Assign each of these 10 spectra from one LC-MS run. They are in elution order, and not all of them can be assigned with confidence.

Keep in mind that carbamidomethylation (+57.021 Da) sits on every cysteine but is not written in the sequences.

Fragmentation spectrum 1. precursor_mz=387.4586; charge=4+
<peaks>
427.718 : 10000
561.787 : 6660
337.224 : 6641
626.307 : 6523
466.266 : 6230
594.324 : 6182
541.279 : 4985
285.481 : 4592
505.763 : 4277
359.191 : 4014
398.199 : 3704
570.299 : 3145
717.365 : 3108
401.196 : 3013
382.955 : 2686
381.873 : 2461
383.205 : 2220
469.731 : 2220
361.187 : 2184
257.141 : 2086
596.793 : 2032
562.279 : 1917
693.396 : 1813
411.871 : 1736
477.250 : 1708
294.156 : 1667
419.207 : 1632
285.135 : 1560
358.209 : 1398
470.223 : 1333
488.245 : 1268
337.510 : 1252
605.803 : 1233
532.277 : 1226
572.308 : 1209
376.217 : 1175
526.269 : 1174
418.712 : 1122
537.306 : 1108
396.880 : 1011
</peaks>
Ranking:
* QLLE[-18.0106]AGVHFGHQTK (confidence 80%)
* anything else (confidence 20%)
Matched peaks: y4++ = 257.141, internal HF = 285.135, y7+++ = 285.481, internal GVH = 294.156, b3-H2O = 337.224, y9+++ = 337.510, y3-H2O = 358.209, y6++ = 359.191, y10+++ = 361.187, y3 = 376.217, p-H2O++++ = 382.955, p-NH3++++ = 383.205, y11+++ = 398.199, y7-H2O++ = 418.712, y7-NH3++ = 419.207, y7++ = 427.718, b4 = 466.266, y8++ = 477.250, y9++ = 505.763, y10-H2O++ = 532.277, b5 = 537.306, y10++ = 541.279, y5 = 570.299, b6 = 594.324, y11++ = 596.793, b7 = 693.396, y6 = 717.365

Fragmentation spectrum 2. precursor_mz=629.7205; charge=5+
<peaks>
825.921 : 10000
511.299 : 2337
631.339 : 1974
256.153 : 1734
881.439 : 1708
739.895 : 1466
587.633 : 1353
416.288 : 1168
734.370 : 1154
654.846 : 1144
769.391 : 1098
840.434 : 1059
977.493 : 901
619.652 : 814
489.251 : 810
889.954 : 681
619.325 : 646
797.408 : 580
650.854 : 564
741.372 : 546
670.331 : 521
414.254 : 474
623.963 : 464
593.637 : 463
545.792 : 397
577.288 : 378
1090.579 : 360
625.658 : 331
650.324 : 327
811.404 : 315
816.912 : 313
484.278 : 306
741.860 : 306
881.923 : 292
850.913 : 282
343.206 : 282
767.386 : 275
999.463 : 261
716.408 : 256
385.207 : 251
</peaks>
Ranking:
* GQGPETTIVHHAAPAPVAASVGVEYTAPAAPR + a sodium ion in place of a proton (+21.982 Da) (site open) (confidence 40%)
* anything else (confidence 60%)
Matched peaks: y5++ = 256.153, y3 = 343.206, y5 = 511.299, y11++ = 577.288, b13++ = 650.324, y13++ = 670.331, b15++ = 734.370, y15++ = 741.372

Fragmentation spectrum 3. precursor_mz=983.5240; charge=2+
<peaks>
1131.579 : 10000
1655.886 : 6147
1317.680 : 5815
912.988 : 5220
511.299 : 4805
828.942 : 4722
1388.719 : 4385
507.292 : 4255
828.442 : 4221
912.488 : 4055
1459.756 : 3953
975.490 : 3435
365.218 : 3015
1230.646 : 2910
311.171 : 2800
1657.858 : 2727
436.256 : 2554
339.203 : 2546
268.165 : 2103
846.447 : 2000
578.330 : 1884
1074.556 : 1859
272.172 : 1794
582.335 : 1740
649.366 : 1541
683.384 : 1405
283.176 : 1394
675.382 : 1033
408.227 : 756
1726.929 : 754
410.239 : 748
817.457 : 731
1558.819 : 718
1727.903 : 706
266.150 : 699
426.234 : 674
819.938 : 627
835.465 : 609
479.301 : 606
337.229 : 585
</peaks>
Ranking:
* AAPAPVAASVGVEYTAPAAPR (confidence 99%)
Stretches of unproven order: P3-A4, P17-A19, P20-R21
Matched peaks: internal PAP = 266.150, internal APV = 268.165, y2 = 272.172, a4 = 283.176, b4 = 311.171, internal APVA = 339.203, internal PAPV = 365.218, b5 = 408.227, internal PVAAS = 426.234, internal PAPVA = 436.256, a6 = 479.301, b6 = 507.292, y5 = 511.299, b7 = 578.330, y6 = 582.335, b8 = 649.366, y7 = 683.384, b10-H2O = 817.457, y17++ = 828.442, y17++ isotope = 828.942, b10 = 835.465, y8 = 846.447, y19++ = 912.488, y19++ isotope = 912.988, y9 = 975.490, y10 = 1074.556, y11 = 1131.579, y12 = 1230.646, y13 = 1317.680, y14 = 1388.719, y15 = 1459.756, y16 = 1558.819, y17 = 1655.886

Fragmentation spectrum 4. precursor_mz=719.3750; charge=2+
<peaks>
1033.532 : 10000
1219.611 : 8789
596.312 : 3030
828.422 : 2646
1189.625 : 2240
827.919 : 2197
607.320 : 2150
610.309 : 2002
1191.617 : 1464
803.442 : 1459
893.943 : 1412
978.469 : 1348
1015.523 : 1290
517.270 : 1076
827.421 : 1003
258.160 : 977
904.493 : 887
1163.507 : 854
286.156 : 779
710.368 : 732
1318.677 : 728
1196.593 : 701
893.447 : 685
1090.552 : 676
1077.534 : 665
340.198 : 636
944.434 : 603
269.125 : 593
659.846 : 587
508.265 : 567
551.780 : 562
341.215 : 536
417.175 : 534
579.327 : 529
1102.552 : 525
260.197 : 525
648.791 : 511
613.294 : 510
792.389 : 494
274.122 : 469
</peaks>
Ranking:
* LQVEHPVTEWVT (confidence 99%)
Stretches of unproven order: L1-Q2, E4-H5, P6-V7
Matched peaks: internal WV-CO = 258.160, internal WV = 286.156, b3 = 341.215, internal TEW = 417.175, b9-H2O++ = 508.265, b9++ = 517.270, a5 = 579.327, b5 = 607.320, b10++ = 610.309, internal PVTEW = 613.294, b11++ = 659.846, p-H2O++ = 710.368, b7 = 803.442, b8 = 904.493, b9-H2O = 1015.523, b9 = 1033.532, a10 = 1191.617, y10 = 1196.593, b10 = 1219.611, b11 = 1318.677

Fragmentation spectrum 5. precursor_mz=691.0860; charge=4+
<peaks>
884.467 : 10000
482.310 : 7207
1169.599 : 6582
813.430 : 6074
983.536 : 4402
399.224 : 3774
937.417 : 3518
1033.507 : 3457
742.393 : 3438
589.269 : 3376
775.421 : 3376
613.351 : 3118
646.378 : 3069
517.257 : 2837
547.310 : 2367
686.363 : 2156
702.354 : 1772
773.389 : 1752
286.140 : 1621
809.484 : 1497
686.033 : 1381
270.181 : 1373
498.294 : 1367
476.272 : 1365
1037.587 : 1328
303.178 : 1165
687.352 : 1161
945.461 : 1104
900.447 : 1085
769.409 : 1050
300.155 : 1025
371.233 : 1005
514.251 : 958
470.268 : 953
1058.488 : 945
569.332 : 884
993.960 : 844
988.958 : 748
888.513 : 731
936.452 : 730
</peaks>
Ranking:
* MKDQAIVCN[+0.9840]IGHFDNEIEVASLEK (confidence 45%)
* MKDQAIVCNIGHFDN[+0.9840]EIEVASLEK (confidence 35%)
* anything else (confidence 20%)
Localization is not certain.
Matched peaks under the best match: y3-H2O = 371.233, y4 = 476.272, y5 = 547.310, y6 = 646.378, b6 = 687.352, y7 = 775.421, y8 = 888.513, b16++ = 937.417, b17++ = 993.960, b18++ = 1058.488

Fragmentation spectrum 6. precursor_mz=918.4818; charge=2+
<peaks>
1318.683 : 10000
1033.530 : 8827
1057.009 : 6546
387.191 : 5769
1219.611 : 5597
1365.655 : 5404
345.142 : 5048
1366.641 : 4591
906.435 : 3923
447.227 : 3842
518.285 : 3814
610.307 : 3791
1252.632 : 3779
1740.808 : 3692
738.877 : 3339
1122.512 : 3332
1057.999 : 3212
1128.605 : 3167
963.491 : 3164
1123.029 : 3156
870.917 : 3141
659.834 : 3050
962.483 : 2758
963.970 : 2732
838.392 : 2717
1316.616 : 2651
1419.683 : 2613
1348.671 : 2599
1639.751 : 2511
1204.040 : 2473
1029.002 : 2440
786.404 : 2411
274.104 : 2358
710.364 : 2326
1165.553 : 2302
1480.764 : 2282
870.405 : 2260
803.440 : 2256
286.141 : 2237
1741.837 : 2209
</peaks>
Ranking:
* LQVEHPVTEWVTGLDL (confidence 75%)
* anything else (confidence 25%)
Matched peaks: internal GLD = 286.141, y5 = 518.285, b10++ = 610.307, b12++ = 710.364, b13++ = 738.877, b7 = 803.440, b9 = 1033.530, b10 = 1219.611, b11 = 1318.683

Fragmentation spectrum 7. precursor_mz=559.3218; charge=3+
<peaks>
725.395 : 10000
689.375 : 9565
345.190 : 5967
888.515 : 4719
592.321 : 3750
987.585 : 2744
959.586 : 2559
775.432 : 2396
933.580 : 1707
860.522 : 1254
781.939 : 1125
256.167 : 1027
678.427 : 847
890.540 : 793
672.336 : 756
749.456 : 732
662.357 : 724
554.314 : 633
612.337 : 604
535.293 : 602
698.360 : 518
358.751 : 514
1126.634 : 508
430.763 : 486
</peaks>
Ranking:
* LLAGVDAILVPGGFGVR and a sodium ion in place of a proton (+21.982 Da), position not fixed by the fragments (confidence 90%)
Matched peaks: y7++ = 345.190, y6 = 592.321, y7 = 689.375, y15++ = 725.395, b8 = 775.432, y16++ = 781.939, a9 = 860.522, b9 = 888.515, a10 = 959.586, b10 = 987.585

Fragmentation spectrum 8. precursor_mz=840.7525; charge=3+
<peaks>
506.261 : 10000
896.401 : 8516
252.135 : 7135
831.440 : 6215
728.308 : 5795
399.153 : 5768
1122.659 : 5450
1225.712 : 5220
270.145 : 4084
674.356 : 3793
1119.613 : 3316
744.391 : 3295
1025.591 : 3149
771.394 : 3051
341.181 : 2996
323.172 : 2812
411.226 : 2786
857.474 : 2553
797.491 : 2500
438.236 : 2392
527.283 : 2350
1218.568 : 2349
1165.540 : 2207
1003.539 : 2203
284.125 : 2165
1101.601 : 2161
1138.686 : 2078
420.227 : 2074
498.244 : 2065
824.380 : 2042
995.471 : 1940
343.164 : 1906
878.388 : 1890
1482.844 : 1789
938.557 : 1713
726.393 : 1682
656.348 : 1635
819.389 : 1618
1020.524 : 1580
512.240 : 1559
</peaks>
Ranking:
* GSITSVQAIYVPADDLTDPAPATAF (confidence 90%)
Stretches of unproven order: G1-A8, P12-D18, P19-A20, P21-F25
Matched peaks: internal PAT-H2O = 252.135, internal PAT = 270.145, internal PAD = 284.125, b4-H2O = 341.181, internal PADD = 399.153, internal PAPAT = 438.236, y5 = 506.261, internal PADDL = 512.240, b6-H2O = 527.283, y7-H2O = 656.348, y7 = 674.356, b8 = 744.391, b9 = 857.474, b10 = 1020.524, b11-H2O = 1101.601, b11 = 1119.613

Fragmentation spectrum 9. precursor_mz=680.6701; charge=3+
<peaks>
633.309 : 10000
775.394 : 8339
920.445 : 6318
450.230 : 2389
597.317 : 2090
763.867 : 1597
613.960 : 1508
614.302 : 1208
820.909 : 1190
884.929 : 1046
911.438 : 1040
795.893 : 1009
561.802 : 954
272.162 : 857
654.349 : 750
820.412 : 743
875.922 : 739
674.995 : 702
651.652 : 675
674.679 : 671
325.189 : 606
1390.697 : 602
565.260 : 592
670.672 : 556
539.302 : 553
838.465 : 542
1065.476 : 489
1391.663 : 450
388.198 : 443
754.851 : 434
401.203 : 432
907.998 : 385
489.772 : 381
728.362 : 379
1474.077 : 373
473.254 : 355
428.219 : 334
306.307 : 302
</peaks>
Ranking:
* SIAELAIFPAVDPLDSTSR and a calcium ion in place of two protons (+37.947 Da), position not fixed by the fragments (confidence 40%)
* anything else (confidence 60%)
Matched peaks: b3 = 272.162, y7++ = 388.198, b4 = 401.203, y4 = 450.230, y5 = 565.260, p-H2O+++ = 674.679, p-NH3+++ = 674.995, y14-H2O++ = 754.851, y14++ = 763.867, y7 = 775.394, y15++ = 820.412, y15++ isotope = 820.909, y16-H2O++ = 875.922, y16++ = 884.929, y17-H2O++ = 911.438, y17++ = 920.445

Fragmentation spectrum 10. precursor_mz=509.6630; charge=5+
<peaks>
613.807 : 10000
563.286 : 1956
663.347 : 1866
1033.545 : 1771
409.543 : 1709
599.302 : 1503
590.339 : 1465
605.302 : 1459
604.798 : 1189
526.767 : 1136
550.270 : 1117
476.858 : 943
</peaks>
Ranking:
* LQVEHPVTEWVTGLDLVAMQIK and a calcium ion in place of two protons (+37.947 Da), position not fixed by the fragments (confidence 40%)
* anything else (confidence 60%)
Matched peaks: y10++ = 563.286, y5 = 590.339, y11-H2O++ = 604.798, y11-NH3++ = 605.302, y11++ = 613.807, y12++ = 663.347, b9 = 1033.545

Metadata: The sample was prepared from Myxococcus xanthus DK 1622. The sample: strain: DK1622 background; material: cells. The protein sample was treated with trypsin for digestion. MS instrument: Orbitrap Exploris 480 | fragmentation: HCD.